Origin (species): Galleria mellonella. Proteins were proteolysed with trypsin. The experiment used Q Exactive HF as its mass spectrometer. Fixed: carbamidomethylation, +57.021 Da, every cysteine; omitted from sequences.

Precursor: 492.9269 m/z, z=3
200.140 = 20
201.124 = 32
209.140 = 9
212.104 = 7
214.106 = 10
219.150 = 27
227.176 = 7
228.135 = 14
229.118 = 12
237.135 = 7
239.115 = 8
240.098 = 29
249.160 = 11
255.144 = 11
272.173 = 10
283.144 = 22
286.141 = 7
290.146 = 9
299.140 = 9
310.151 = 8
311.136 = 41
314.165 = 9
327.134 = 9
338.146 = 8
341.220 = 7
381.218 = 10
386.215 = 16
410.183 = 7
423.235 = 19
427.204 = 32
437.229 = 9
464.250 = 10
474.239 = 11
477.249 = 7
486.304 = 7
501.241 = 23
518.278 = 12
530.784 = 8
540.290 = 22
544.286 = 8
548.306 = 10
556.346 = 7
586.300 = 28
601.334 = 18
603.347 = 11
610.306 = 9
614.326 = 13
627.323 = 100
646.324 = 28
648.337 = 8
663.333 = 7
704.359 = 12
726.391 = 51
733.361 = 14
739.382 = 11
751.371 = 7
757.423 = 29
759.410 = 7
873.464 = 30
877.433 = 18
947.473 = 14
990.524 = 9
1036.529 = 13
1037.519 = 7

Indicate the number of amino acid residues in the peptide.
12 residues in total.

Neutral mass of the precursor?
1475.759 Da, where the mass equals 3 times (m/z − 1.00728).

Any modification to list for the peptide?
No reportable modification.

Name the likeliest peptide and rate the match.
QQALYFVSIHDR (prob. 99%)

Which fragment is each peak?
* 627.323 = y5
* 726.391 = y6
* 311.136 = b3-NH3
* 201.124 = SI internal
* 427.204 = y3
* 873.464 = y7
* 240.098 = b2-NH3
* 586.300 = b5-H2O
* 540.290 = y4
* 423.235 = b4-H2O
* 733.361 = b6-H2O
* 1036.529 = y8
* 214.106 = y3^2
* 290.146 = y2
* 437.229 = y7^2
* 314.165 = y5^2
* 610.306 = y5-NH3
* 310.151 = b3-H2O
* 239.115 = b2-H2O
* 751.371 = b6
* 410.183 = y3-NH3